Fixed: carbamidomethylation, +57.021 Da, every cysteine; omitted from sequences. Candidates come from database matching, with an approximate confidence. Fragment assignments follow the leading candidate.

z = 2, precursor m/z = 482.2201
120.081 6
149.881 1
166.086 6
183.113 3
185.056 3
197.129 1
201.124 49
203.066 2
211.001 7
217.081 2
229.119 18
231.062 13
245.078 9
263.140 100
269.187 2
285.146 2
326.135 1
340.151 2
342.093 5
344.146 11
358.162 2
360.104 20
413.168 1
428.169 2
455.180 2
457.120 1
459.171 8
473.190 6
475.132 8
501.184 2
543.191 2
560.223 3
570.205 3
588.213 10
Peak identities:
- 166.086: y1 +F
- 263.140: y2 +P
- 229.119: b2 +DL
- 344.146: b3 +D
- 459.171: b4 +D
- 588.213: b5 +E
- 326.135: b3-H2O
- 570.205: b5-H2O
- 201.124: a2
- 560.223: a5
- 203.066: internal DD-CO
- 217.081: internal DE-CO
- 231.062: internal DD
- 245.078: internal DE
- 340.151: internal DEI-H2O
- 342.093: internal DDE-H2O
- 358.162: internal DEI
- 360.104: internal DDE
- 473.190: internal LDDE
- 120.081: imm. F
Possible peptides:
  DLDDEIPF	0.99
Mods: none
Error: +2.4 ppm
Bonds covered: 6 of 7
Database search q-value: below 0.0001
Observed mass: 962.426 Da
Order not fixed by the main ion series: D1-L2

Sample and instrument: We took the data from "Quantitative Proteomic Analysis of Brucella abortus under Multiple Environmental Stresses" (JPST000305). The biological material was derived from Brucella abortus. The sample: strain: 104-M; material: cells. Digestion protease: trypsin. Note that the instrument was Q Exactive.